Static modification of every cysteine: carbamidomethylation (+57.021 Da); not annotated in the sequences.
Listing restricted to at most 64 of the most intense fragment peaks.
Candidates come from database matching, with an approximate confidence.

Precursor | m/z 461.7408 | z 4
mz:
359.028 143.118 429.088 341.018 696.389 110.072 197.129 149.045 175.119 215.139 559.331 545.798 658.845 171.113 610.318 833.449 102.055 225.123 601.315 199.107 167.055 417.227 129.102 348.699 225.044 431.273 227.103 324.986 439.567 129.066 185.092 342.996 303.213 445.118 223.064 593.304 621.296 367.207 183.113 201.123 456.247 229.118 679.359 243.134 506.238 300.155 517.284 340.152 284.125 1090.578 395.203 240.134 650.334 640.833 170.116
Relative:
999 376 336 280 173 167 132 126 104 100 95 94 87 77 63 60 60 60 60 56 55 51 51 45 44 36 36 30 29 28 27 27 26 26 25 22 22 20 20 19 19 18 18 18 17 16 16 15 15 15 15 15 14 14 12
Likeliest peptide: GLELDPEGSLHHQQKR
Match confidence: 99%
Elemental formula: C78H126N26O26
Observed mass: 1842.934 Da
Order taken from the database: G1-L2, L4-D5, S9-L10
Explained peaks:
immonium E 102.055
immonium H 110.072
a2+ 143.118
b2+ 171.113
y1+ 175.119
PEG internal 284.125
b3+ 300.155
y2+ 303.213
y5++ 348.699
GSLH internal 395.203
y6++ 417.227
y3+ 431.273
y11+++ 439.567
y8++ 517.284
y9++ 545.798
y4+ 559.331
y10-H2O++ 601.315
y10++ 610.318
PEGSLH internal 621.296
y11-NH3++ 650.334
y11++ 658.845
y5-NH3+ 679.359
y5+ 696.389
y6+ 833.449
y9+ 1090.578

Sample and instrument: In terms of species, the sample is from Homo sapiens. The sample: strain: HUVEC (primary human umbilical vein endothelial cells); material: endothelial cells; treatment: interleukin 1-beta; extract: cytoplasmic fraction; method: Q Exactive, data-dependent acquisition, label-free. The proteins had been digested by trypsin. Fragmentation was carried out by HCD.